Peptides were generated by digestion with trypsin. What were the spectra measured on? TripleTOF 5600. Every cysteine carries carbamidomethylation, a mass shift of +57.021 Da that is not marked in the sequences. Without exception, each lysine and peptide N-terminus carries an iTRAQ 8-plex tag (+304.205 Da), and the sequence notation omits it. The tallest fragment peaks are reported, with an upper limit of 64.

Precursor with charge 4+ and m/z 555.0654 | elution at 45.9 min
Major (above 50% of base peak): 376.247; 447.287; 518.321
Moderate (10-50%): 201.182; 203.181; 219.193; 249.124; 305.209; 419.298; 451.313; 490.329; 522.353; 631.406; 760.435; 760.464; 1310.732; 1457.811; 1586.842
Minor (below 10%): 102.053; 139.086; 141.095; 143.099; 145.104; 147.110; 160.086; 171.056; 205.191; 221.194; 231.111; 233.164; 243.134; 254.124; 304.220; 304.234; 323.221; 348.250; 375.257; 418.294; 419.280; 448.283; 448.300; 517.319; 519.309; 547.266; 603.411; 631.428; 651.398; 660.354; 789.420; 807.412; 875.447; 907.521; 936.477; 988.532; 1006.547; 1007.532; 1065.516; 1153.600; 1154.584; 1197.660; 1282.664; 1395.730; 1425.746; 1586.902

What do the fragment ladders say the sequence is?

For precursor m/z 555.0654 and charge 4+: neutral mass 2216.232 Da.

y series, read from the C-terminus, beginning at water plus a proton (19.018):
y1 451.313: +432.295 = K(+304.21)
y2 522.353: +71.040 = A
y3 651.398: +129.045 = E
y 1197.660: +546.262 = a stretch that the mass alone does not identify
y 1310.732: +113.072 = L/I
y 1457.811: +147.079 = F
y 1586.842: +129.031 = E
From the last y ion to the whole peptide (MH+): 630.40 = a stretch that the mass alone does not identify

b ions, from the N-terminus, starting at a proton (1.007):
b1 376.247: +375.240 = A with the terminal +304.21
b2 447.287: +71.040 = A
b3 518.321: +71.034 = A
b4 631.406: +113.085 = L/I
b6 907.521: +276.115 = a mass that would fit E + F

Result: AAALEFL<gap 546.262>EAK, incomplete where a mass is shown. Mass does not tell L from I, so L stands for either.

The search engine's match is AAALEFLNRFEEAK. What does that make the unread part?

The gap of 546.262 is NRFE, calculated 546.255.
Calculated mass 2216.241 Da; observed 2216.232 Da.

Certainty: 0.99
Peak assignments:
int LE	243.134
cleaved tag	305.209
a1	348.250
b1	376.247
a2	419.298
b2	447.287
y1	451.313
a3	490.329
b3	518.321
y2	522.353
a4	603.411
b4	631.406
y3	651.398
b13-NH3²⁺	875.447
b6	907.521
y7	1197.660
y8	1310.732
y9	1457.811
y10	1586.842